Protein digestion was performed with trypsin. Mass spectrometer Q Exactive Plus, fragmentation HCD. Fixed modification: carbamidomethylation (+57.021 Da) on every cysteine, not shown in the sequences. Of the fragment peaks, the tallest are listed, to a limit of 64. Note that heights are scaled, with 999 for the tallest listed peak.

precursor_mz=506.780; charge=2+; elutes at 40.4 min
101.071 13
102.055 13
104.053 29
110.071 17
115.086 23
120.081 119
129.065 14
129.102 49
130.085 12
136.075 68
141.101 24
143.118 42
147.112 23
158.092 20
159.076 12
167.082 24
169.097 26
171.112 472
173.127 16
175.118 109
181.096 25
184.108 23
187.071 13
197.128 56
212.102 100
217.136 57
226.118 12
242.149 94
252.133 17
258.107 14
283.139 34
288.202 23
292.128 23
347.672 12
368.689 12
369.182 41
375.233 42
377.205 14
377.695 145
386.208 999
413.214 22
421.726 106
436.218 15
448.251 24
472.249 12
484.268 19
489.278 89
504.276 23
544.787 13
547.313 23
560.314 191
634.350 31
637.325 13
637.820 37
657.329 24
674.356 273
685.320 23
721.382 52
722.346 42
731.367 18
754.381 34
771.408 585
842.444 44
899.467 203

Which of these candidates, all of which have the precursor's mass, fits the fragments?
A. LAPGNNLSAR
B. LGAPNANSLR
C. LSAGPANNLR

Option B: LGAPNANSLR.

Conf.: confident
Identified fragments:
ion	m/z
y7²⁺	386.208
y7	771.408
b2	171.112
y6	674.356
y9	899.467
y5	560.314
y7-NH3²⁺	377.695
y1	175.118
y8²⁺	421.726
PN internal	212.102
b3	242.149
y4	489.278
y8	842.444
y3	375.233
a2	143.118
APN internal	283.139
y7-NH3	754.381
AP internal	169.097
AP-CO internal	141.101
y6-NH3	657.329
y2	288.202
PN-CO internal	184.108
y8-NH3²⁺	413.214
y1-NH3	158.092
b5-NH3	436.218
GA internal	129.065
y7-H2O²⁺	377.205
GA-CO internal	101.071
y4-NH3	472.249
GAP internal	226.118